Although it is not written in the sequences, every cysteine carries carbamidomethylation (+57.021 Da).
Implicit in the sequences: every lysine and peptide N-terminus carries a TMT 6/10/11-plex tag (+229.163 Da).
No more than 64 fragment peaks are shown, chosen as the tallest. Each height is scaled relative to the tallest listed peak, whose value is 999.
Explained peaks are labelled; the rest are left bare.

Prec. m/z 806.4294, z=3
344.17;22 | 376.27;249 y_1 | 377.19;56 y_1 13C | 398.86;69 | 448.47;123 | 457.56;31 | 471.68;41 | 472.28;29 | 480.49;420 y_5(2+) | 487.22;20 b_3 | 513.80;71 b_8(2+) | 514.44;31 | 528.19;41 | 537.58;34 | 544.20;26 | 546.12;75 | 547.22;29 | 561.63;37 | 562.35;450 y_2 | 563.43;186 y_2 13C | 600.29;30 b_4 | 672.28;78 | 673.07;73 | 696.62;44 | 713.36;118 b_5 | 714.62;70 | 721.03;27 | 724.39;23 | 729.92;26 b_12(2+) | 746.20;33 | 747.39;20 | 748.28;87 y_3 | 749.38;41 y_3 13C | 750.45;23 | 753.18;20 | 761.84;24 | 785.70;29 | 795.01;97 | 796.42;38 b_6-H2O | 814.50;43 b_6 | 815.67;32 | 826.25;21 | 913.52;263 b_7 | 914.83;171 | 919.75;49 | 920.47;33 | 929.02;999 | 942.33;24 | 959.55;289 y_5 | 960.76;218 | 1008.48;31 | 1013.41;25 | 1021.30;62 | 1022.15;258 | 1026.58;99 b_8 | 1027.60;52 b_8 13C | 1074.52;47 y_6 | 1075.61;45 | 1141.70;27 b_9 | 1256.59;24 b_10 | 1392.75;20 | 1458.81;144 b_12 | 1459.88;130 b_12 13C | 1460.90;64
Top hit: AGEIITVLDDSDPNWWK 99%
Formula: C105[13C]8H171N23[15N]2O33; Theoretical neutral mass: 2416.2680 Da; Matched intensity: 48%; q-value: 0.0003; Species: Homo sapiens; Neutral mass: 2416.266 Da

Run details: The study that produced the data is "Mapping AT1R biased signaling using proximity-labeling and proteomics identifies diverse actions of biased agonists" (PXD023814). The sample comes from Homo sapiens. Proteins were cut into peptides with trypsin. Frag. method: CID. Fragment m/z values are accurate only to about 0.5.